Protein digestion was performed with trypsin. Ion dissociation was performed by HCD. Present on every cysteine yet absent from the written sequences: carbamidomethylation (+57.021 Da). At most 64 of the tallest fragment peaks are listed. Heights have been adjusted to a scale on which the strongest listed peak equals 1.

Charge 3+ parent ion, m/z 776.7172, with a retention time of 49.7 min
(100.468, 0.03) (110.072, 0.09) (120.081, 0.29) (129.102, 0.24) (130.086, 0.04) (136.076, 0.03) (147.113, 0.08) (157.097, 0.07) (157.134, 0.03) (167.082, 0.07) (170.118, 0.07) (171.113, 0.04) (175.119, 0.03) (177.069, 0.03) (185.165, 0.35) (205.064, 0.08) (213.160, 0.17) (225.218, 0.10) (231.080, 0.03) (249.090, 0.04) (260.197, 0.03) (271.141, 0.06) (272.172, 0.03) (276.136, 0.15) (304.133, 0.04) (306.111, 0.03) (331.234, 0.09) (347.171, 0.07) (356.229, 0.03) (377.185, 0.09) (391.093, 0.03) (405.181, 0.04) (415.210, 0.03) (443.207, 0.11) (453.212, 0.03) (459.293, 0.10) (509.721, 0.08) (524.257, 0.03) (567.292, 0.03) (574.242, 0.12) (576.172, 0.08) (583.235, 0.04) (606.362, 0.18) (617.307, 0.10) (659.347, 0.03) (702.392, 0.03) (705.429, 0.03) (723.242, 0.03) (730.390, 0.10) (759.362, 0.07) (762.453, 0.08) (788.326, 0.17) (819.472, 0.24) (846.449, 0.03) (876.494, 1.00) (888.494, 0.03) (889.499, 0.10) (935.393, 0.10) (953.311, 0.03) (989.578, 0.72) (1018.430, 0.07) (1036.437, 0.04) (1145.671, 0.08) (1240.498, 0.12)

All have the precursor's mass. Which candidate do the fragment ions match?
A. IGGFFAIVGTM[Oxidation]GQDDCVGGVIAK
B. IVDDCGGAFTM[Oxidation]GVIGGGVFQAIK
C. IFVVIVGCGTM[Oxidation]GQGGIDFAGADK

B
The b and y ion matches total 3 for A, 16 for B and 3 for C.

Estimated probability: 99%
Peak annotations:
- y9, 876.494
- y10, 989.578
- a2, 185.165
- immonium F, 120.081
- y1-H2O, 129.102
- y8, 819.472
- y5, 606.362
- b8, 788.326
- b2, 213.160
- FQ internal, 276.136
- b12, 1240.498
- y4, 459.293
- b9, 935.393
- GAFT internal, 377.185
- y3, 331.234
- M[Oxidation]G internal, 205.064
- y12, 1145.671
- y7, 762.453
- y1, 147.113
- b10-H2O, 1018.430
- GV internal, 157.097
- FQA internal, 347.171
- GGGV internal, 271.141
- TM[Oxidation] internal, 249.090
- y1-NH3, 130.086
- TM[Oxidation]GV internal, 405.181
- M[Oxidation]GV internal, 304.133
- IG internal, 171.113
- b10, 1036.437
- TM[Oxidation]-H2O internal, 231.080
- y2, 260.197
- y6, 705.429
- TM[Oxidation]G internal, 306.111
- M[Oxidation]G-CO internal, 177.069
- DDC internal, 391.093